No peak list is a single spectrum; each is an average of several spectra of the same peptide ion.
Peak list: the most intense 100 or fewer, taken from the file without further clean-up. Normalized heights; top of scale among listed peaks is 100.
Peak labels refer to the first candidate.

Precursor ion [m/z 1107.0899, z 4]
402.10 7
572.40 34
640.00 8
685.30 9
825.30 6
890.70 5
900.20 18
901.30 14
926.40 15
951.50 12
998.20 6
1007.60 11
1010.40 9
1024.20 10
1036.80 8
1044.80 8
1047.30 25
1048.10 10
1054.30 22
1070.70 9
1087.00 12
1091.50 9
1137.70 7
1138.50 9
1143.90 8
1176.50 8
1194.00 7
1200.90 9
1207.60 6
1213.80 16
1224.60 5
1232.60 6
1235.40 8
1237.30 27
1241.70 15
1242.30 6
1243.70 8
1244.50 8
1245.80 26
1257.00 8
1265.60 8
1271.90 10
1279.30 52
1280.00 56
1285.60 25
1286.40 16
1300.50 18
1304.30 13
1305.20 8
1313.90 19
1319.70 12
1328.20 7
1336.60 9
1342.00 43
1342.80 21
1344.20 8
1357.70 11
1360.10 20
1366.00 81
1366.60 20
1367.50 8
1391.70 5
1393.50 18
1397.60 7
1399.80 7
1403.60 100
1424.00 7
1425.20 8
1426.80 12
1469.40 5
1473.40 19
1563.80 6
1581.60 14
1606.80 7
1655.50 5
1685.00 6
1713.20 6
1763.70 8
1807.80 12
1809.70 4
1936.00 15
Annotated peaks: y4 402.10, y6 +GL 572.40, y7 +I 685.30, y10 +GGT 900.20, y11 +M(ox) 1047.30, y13 +M(ox)A 1265.60, y14 +A 1336.60, y15 +G 1393.50, y25++ 1245.80, y27++ +LK 1366.00, y40+++ 1257.00, b10 926.40, b12 +AG 1054.30, b14 +GL 1224.60, b16 +AA 1366.60, b21 1807.80, b22 +K 1936.00, b27++ 1243.70, b30++ +LAQ 1399.80, b31++ +M(ox) 1473.40, y9-H2O 825.30, y19-NH3 1809.70, b14-NH3 1207.60, b18-NH3 1563.80, y42+++ or y14-NH3 1319.70, b16 M+1 1367.50
Sequence: LGNALGMIGVAGGLAATLGGLKPDPQLLAQM(ox)SGAM(ox)AM(ox)GGTIGLAIAK (confident)
Mods: oxidation on M31, oxidation on M35 and oxidation on M37
Calculated mass: 4424.3304 Da
Order not shown by the fragments: L1-M7, I8-V10, A11-G12, G13-L14, T17-G20, P23-L27, L28-Q30, M35-A36, G38-T40, G42-L43, A44-K47

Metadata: Species of origin: Rattus norvegicus. Fragmentation used: CID. Fragment tolerance: 0.5 m/z.